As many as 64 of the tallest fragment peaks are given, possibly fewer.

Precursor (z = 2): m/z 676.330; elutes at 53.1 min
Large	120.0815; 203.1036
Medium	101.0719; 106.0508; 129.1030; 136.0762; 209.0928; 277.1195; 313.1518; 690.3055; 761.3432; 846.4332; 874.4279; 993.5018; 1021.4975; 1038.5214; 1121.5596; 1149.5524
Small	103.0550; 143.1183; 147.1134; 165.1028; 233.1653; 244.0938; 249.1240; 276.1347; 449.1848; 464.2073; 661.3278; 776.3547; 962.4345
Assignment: FRC[+57.0215]PEALFQPS (weak, 50%) or FRC[+57.0215]PEAIFQPS (weak, 50%)
Neutral mass: 1350.645 Da
Peak identities, taking the likeliest candidate: y2 (203.1036) | immonium F (120.0815) | a9 (1121.5596) | b7 (874.4279) | immonium Q (101.0719) | b9 (1149.5524) | b6 (761.3432) | a7 (846.4332) | a8 (993.5018) | b8 (1021.4975) | y1 (106.0508) | b5 (690.3055) | y3-18 (313.1518) | internal FQ (276.1347) | b3 (464.2073)

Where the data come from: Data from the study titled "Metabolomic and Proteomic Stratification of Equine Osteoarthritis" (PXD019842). Organism: Equus caballus. Experimental condition: material: synovial fluid; extract: ProteoMiner depleted. The enzyme used for digestion was trypsin. The mass spectrometer was Q Exactive.